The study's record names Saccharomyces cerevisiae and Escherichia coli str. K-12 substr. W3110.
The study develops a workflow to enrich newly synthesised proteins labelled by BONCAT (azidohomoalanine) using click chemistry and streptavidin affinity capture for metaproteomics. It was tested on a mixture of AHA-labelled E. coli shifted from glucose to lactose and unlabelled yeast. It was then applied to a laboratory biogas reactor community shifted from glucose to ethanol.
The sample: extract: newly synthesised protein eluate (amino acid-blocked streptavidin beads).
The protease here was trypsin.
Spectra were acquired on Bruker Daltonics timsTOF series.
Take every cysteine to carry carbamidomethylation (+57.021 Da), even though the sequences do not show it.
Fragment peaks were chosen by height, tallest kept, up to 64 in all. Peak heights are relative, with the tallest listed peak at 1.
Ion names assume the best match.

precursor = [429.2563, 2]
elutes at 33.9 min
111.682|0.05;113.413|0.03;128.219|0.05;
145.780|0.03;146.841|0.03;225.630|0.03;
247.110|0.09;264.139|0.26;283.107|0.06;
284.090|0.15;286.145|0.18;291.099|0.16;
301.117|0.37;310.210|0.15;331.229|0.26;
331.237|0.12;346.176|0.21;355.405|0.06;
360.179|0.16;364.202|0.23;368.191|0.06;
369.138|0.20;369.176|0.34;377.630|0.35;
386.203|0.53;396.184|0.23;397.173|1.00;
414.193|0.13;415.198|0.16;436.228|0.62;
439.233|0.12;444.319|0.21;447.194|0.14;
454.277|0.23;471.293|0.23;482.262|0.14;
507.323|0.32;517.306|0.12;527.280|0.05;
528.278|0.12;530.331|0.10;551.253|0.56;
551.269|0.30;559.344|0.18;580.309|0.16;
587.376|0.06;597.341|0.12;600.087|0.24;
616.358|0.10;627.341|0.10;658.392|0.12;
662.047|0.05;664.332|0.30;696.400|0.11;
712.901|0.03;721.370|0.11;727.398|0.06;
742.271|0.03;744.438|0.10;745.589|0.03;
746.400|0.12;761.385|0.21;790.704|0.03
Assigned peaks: 331.24 = y3; 444.32 = y4; 559.34 = y5; 616.36 = y6; 744.44 = y7; 414.19 = b4; 527.28 = b5; 727.40 = y7-NH3; 364.20 = y7-NH3^2; 396.18 = b4-H2O; 397.17 = b4-NH3; 386.20 = a4
Putative peptide: IQGDLIAK [good, 95%]
Modified residues: none | Monoisotopic mass: 856.5018 Da | Matched intensity: 26% | Bonds covered: 5 of 7 | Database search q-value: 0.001 | Protein match: D-galactose/methyl-galactoside binding periplasmic protein MglB (mglB, P0AEE5) | Protein positions: 141-148 | Taxon: Escherichia coli | Observed mass: 856.498 Da | Peptide ends: one end was not made by the enzyme | Residues the ladder does not order: I6-K8